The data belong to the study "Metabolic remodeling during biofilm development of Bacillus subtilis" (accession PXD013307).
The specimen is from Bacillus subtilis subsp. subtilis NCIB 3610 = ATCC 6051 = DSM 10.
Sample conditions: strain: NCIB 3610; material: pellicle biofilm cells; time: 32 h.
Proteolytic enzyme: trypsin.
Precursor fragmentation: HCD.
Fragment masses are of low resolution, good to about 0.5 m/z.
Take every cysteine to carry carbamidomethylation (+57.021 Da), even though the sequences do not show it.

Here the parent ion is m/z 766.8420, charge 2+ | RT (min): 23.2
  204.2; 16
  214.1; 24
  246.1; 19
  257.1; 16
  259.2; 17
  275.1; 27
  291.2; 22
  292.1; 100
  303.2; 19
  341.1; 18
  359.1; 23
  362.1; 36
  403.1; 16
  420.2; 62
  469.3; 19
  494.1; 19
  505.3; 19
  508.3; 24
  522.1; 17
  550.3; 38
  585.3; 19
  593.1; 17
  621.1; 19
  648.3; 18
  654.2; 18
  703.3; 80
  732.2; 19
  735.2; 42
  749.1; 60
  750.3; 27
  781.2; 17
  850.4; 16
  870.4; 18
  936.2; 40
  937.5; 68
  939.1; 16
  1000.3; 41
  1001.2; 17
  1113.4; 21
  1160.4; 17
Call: YQQISM[+15.9949]TDGMASGK
Confidence: highly likely
Other possibilities: YQQISMTDGM[+15.9949]ASGK (less likely)
Too few site-determining ions to place the modification firmly.
Modified residues: oxidation on M6; Chemical formula: C62H101N17O24S2; Calculated mass: 1531.6647 Da; Mass error: +3.1 ppm; Bond coverage: 7 of 13; From protein: Uncharacterized protein YdjI (ydjI, O34789); Protein positions: 239-252; Taxon: Bacillus subtilis; Residues whose order the peaks leave open: Y1-Q2, S5-D8, G9-M10, G13-K14
What each peak is, taking the likeliest candidate:
  204.2; 16 y2
  214.1; 24 ?
  246.1; 19 ?
  257.1; 16 ?
  259.2; 17 ?
  275.1; 27 b2-NH3
  291.2; 22 y3
  292.1; 100 b2
  303.2; 19 ?
  341.1; 18 ?
  359.1; 23 ?
  362.1; 36 y4
  403.1; 16 b3-NH3
  420.2; 62 b3
  469.3; 19 ?
  494.1; 19 ?
  505.3; 19 a4
  508.3; 24 ?
  522.1; 17 ?
  550.3; 38 y6
  585.3; 19 ?
  593.1; 17 ?
  621.1; 19 ?
  648.3; 18 y7-NH3
  654.2; 18 ?
  703.3; 80 ?
  732.2; 19 ?
  735.2; 42 ?
  749.1; 60 ?
  750.3; 27 ?
  781.2; 17 ?
  850.4; 16 b7-H2O
  870.4; 18 ?
  936.2; 40 ?
  937.5; 68 ?
  939.1; 16 ?
  1000.3; 41 y10
  1001.2; 17 y10 isotope
  1113.4; 21 y11
  1160.4; 17 ?